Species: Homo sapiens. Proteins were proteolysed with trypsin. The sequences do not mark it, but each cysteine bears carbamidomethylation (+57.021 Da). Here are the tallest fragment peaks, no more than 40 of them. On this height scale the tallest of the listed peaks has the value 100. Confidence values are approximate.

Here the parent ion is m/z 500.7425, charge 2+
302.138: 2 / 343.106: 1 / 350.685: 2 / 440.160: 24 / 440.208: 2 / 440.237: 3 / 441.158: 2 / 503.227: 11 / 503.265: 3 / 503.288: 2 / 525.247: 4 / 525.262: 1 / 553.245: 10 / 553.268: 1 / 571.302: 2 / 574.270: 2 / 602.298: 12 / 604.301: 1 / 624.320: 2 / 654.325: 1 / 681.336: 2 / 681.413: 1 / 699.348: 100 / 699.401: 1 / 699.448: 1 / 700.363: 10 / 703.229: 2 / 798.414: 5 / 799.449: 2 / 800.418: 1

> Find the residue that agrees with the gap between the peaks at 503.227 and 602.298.
The residue mass of valine (V) is 99.068, which matches the gap of 99.071.

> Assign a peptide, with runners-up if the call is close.
SDVPVY(ph)LK
Reliability: 99%
Other candidates: none found

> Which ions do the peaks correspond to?
302.138 b3+
343.106 internal-VY(ph)
440.160 internal-PVY(ph)
503.227 y3+
553.245 internal-PVY(ph)L
602.298 y4+
699.348 y5+
798.414 y6+

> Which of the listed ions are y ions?
y3, y4, y5 and y6.